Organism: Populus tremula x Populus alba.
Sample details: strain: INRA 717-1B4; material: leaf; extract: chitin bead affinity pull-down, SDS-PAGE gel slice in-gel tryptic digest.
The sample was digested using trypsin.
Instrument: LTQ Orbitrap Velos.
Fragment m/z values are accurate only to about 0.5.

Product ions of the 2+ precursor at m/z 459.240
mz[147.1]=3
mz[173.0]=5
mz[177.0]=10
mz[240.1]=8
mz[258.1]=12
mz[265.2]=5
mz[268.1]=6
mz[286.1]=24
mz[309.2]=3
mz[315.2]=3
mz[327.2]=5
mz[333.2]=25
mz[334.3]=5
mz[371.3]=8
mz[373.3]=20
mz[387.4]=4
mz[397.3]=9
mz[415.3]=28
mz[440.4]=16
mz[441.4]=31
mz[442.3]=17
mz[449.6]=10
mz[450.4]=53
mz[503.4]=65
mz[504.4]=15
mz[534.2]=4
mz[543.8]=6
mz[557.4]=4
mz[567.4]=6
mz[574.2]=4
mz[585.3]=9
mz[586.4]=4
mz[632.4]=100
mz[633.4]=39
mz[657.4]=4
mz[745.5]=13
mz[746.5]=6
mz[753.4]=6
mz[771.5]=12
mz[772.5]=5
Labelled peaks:
147.1	y1
333.2	y2
503.4	y4
632.4	y5
745.5	y6
373.3	y6(2+)
173.0	b2
286.1	b3
415.3	b4
585.3	b6
771.5	b7
315.2	y2-18
268.1	b3-18
397.3	b4-18
567.4	b6-18
753.4	b7-18
258.1	a3
557.4	a6
450.4	parent-18(2+)
504.4	y4 isotope
586.4	b6 isotope
633.4	y5 isotope
746.5	y6 isotope
772.5	b7 isotope
Top candidate: DGLEGIWK (0.99)
Molecular formula: C42H64N10O13
Calculated monoisotopic mass: 916.4654 Da
Observed mass: 916.465 Da
Stretches of unproven order: D1-G2, G5-I6